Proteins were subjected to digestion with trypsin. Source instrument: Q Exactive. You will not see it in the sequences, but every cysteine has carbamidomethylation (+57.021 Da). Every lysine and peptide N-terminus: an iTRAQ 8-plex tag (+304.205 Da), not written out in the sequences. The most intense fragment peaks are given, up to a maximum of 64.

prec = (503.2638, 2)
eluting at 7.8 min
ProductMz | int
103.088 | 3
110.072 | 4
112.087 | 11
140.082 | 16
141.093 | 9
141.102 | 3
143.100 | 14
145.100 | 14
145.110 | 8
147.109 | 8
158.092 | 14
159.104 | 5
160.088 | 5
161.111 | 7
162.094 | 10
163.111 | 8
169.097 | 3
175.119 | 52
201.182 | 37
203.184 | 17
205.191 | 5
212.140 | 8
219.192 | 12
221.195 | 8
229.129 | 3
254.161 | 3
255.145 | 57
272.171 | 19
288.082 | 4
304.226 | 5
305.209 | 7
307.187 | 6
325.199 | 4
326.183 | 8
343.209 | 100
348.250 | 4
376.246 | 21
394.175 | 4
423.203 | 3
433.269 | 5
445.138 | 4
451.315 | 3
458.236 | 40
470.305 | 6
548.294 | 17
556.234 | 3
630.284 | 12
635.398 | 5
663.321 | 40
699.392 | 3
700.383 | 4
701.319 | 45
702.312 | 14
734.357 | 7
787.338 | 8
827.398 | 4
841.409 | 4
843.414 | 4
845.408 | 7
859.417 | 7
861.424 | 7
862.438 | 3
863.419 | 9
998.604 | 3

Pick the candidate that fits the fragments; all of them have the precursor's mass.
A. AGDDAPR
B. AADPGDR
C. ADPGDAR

A fits best. b and y ions that find a matching peak: 10 for A, 3 for B and 3 for C.

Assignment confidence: high
Peak assignments: Imm-R-NH3 (112.087); internal-AP-CO (141.102); y1-NH3 (158.092); internal-AP (169.097); y1 (175.119); y2-H2O (254.161); y2-NH3 (255.145); y2 (272.171); internal-GDD (288.082); y3-H2O (325.199); y3-NH3 (326.183); y3 (343.209); a1 (348.250); b1 (376.246); b2 (433.269); y4 (458.236); b3 (548.294); y5-NH3 (556.234); y6 (630.284); b4 (663.321); b5 (734.357)